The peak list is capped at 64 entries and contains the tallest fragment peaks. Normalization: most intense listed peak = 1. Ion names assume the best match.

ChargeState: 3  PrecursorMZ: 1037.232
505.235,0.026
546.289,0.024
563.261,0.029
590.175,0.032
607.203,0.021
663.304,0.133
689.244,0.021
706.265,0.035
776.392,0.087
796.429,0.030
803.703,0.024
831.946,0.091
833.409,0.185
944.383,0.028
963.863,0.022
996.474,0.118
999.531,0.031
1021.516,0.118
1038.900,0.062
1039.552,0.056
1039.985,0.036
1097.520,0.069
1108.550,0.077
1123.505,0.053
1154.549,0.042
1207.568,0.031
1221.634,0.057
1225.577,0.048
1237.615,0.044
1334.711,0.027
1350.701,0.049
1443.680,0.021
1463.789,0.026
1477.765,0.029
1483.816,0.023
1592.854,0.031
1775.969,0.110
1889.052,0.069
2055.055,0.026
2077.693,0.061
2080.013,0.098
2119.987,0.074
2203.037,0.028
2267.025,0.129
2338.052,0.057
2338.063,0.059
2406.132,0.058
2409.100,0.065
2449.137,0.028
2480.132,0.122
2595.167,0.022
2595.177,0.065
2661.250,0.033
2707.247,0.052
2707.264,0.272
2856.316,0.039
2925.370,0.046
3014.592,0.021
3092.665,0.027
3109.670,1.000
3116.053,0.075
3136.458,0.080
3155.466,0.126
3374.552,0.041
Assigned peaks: b13²⁺ 796.429, b14²⁺ 831.946, y25³⁺ 999.531, y8 1021.516, y9 1108.550, y10 1221.634, b10 1237.615, y11 1334.711, b11 1350.701, b12 1463.789, b15 1775.969, b16 1889.052, precursor 3109.670
ID: IPQVTTHW(+31.99)LEILQALLLSPNQELQHR
Match probability: 0.35
Other possibilities: another sequence or form - 0.65
Precursor neutral mass: 3108.674 Da

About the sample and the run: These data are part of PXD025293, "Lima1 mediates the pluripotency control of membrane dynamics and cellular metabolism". The sample comes from Mus musculus. Experimental condition: treatment: proximity-dependent biotinylation of Lima1 interactors; extract: anti-biotin antibody enrichment of biotinylated peptides. Protease for the digest: trypsin. The instrument in this experiment was timsTOF Pro. Fragment m/z values are singly charged equivalents where a charge could be assigned, and as recorded otherwise.